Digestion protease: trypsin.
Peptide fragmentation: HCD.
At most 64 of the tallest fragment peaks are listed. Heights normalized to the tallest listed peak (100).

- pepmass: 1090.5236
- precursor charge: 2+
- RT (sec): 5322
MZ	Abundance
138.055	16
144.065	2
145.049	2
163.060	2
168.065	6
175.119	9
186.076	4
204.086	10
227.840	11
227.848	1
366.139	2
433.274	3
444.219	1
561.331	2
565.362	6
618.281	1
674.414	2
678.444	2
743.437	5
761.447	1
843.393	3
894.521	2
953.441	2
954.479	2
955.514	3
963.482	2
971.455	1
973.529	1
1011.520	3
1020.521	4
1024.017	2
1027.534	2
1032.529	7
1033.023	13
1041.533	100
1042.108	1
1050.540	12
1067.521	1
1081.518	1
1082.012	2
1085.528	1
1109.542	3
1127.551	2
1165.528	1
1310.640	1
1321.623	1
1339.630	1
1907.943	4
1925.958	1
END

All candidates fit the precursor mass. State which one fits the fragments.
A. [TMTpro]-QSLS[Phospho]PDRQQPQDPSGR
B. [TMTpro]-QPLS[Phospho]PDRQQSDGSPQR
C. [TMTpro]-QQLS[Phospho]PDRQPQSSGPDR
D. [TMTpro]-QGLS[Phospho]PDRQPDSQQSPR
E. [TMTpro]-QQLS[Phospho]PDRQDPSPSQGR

Best fit: C

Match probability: 99%
Assigned peaks: 175.12: y1, 433.27: b1, 444.22: y4, 561.33: b2, 618.28: y6, 674.41: b3, 743.44: b4-H3PO4, 843.39: y8, 953.44: y9-H2O, 954.48: b15-H3PO4^2, 955.51: b6-H3PO4, 971.46: y9, 1041.53: parent-H3PO4^2, 1081.52: parent-H2O^2, 1082.01: parent-NH3^2, 1109.54: y10-H2O, 1127.55: y10, 1321.62: y12-H2O, 1339.63: y12, 1907.94: b15-H3PO4